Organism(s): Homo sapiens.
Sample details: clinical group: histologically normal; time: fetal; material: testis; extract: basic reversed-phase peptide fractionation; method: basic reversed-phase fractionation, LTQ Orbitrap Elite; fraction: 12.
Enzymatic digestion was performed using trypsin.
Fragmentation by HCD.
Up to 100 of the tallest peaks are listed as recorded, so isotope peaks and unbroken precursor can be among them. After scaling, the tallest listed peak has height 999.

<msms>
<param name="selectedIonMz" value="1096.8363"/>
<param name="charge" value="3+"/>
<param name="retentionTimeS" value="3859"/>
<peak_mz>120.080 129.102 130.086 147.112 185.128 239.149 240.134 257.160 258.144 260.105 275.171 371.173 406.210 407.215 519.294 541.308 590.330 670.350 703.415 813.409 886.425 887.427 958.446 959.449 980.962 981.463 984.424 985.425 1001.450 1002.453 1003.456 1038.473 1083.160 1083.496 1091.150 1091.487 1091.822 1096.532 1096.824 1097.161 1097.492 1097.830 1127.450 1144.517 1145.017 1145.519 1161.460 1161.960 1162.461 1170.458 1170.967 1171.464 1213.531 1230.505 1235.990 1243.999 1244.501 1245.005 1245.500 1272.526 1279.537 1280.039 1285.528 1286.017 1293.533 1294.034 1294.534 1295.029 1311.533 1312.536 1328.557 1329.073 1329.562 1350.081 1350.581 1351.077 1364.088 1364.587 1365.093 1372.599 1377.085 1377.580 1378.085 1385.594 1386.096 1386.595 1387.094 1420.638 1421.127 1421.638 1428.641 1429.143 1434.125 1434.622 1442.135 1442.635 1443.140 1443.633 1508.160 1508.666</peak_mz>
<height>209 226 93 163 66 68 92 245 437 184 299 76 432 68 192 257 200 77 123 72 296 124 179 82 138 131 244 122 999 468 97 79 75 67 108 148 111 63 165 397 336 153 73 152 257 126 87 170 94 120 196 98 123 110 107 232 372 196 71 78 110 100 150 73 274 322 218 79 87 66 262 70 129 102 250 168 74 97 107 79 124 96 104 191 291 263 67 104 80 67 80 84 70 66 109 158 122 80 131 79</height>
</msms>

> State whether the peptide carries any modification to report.
Yes, list carbamylation on the N-terminus and carbamidomethylation on C19.

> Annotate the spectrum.
| m/z | ion |
|---|---|
| 147.112 | y1 +K |
| 275.171 | y2 +Q |
| 406.210 | y3 +M |
| 519.294 | y4 +L |
| 590.330 | y5 +A |
| 703.415 | y6 +L |
| 813.409 | y14(2+) |
| 980.962 | y17(2+) +YGD |
| 1038.473 | y18(2+) +D |
| 1144.517 | y20(2+) +PD |
| 541.308 | b4 |
| 670.350 | b5 +E |
| 886.425 | b7 +TD |
| 1001.450 | b8 +D |
| 1213.531 | b10 +PD |
| 1328.557 | b11 +D |
| 1170.458 | b20(2+) |
| 1243.999 | b21(2+) +F |
| 1293.533 | b22(2+) +V |
| 1350.081 | b23(2+) +L |
| 1385.594 | b24(2+) +A |
| 1442.135 | b25(2+) +L |
| 130.086 | y1-NH3 |
| 257.160 | y2-H2O |
| 258.144 | y2-NH3 |
| 984.424 | b8-NH3 |
| 1311.533 | b11-NH3 |
| 1161.460 | b20-H2O(2+) |
| 1161.960 | b20-NH3(2+) |
| 1377.085 | b24-NH3(2+) |
| 129.102 | a1 |
| 1091.150 | precursor-NH3(3+) |
| 1096.824 | precursor(3+) |
| 185.128 | internal LA |
| 260.105 | internal MQ |
| 120.080 | F immonium |
| 407.215 | y3+i |
| 887.427 | b7+i |
| 981.463 | y17(2+)+i |
| 985.425 | b8-NH3+i |
| 1002.453 | b8+i |
| 1003.456 | b8+2i |
| 1091.487 | precursor-NH3(3+)+i |
| 1091.822 | precursor-NH3(3+)+2i |
| 1097.161 | precursor(3+)+i |
| 1097.492 | precursor(3+)+2i |
| 1097.830 | precursor(3+)+3i |
| 1145.017 | y20(2+)+i |
| 1145.519 | y20(2+)+2i |
| 1162.461 | b20-NH3(2+)+i |
| 1170.967 | b20(2+)+i |
| 1171.464 | b20(2+)+2i |
| 1244.501 | b21(2+)+i |
| 1245.005 | b21(2+)+2i |
| 1245.500 | b21(2+)+3i |
| 1294.034 | b22(2+)+i |
| 1294.534 | b22(2+)+2i |
| 1295.029 | b22(2+)+3i |
| 1312.536 | b11-NH3+i |
| 1329.562 | b11+i |
| 1350.581 | b23(2+)+i |
| 1351.077 | b23(2+)+2i |
| 1377.580 | b24-NH3(2+)+i |
| 1378.085 | b24-NH3(2+)+2i |
| 1386.096 | b24(2+)+i |
| 1386.595 | b24(2+)+2i |
| 1387.094 | b24(2+)+3i |
| 1442.635 | b25(2+)+i |
| 1443.140 | b25(2+)+2i |
| 1443.633 | b25(2+)+3i |

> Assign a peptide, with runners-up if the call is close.
[Carbamyl]-IRLDETDDPDDYGDRESGC[Carbamidomethyl]SFVLALMQK
Assignment confidence: 0.99
Next best: none

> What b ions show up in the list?
b4, b5, b7, b8, b10, b11, b20, b21, b22, b23, b24 and b25.

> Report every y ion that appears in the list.
y1, y2, y3, y4, y5, y6, y14, y17, y18 and y20.

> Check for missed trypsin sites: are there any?
Cleavage was missed after R2 and R15, for a total of 2.

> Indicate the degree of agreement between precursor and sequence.
That is an error of +4.9 ppm, since the calculated m/z is 1096.8310.